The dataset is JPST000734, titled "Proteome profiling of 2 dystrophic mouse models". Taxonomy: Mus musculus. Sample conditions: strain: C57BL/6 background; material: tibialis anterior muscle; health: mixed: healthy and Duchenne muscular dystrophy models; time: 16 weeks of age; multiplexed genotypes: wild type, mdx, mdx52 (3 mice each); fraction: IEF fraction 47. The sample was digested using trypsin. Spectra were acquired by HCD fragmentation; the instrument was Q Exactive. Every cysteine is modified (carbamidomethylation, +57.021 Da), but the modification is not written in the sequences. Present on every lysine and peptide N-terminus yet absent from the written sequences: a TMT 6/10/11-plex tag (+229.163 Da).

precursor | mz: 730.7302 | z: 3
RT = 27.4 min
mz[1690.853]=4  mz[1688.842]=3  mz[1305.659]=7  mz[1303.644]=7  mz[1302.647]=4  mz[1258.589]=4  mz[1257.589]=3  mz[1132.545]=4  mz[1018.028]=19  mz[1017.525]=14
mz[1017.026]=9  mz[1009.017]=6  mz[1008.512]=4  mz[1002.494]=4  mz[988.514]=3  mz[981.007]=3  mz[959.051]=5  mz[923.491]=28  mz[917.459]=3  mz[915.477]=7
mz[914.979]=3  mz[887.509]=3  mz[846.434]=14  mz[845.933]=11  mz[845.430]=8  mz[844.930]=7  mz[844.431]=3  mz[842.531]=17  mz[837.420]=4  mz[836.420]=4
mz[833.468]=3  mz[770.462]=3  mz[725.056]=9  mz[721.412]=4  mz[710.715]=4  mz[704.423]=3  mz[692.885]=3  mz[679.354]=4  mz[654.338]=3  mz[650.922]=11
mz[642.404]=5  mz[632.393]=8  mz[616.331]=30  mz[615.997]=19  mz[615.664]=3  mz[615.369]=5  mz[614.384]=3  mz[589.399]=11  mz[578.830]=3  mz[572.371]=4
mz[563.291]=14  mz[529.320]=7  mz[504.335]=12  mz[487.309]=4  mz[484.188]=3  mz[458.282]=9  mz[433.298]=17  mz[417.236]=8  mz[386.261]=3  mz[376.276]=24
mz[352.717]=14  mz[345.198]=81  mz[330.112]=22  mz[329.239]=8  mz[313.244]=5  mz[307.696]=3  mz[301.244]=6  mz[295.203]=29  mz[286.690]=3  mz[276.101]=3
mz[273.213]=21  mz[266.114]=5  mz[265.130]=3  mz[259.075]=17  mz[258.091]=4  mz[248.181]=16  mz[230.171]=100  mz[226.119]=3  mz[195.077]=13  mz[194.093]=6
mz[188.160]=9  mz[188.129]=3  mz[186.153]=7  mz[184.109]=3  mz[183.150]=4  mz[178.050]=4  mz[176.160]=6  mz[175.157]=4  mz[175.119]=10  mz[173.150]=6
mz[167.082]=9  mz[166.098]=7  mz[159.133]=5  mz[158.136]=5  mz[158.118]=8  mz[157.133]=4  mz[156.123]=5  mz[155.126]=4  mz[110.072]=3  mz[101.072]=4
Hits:
- N(+0.98)YKAEYEEDRGK: confident
Modifications: deamidation on N1
Formula: C88[13C]12H155N20[15N]3O31
Calculated mass: 2189.1573 Da
Share of listed intensity explained: 44%
Protein match: Nebulin (Neb, A0A571BF58)
Residues: 452-463
Organism: Mus musculus
Neutral mass: 2189.169 Da
Residues the ladder does not order: Y2-E5, Y6-E7
Ions assigned:
| m/z | ion |
|---|---|
| 376.28 | y1 |
| 433.30 | y2 |
| 589.40 | y3 |
| 295.20 | y3++ |
| 704.42 | y4 |
| 352.72 | y4++ |
| 833.47 | y5 |
| 417.24 | y5++ |
| 563.29 | y7++ |
| 923.49 | y11++ |
| 616.00 | y11+++ |
| 345.20 | b1 |
| 679.35 | b7++ |
| 572.37 | y3-NH3 |
| 286.69 | y3-NH3++ |
| 914.98 | y11-NH3++ |
| 725.06 | parent-NH3+++ |
| 721.41 | int. YKAE |
| 230.17 | cleaved tag |
| 616.33 | y11+++ isotope |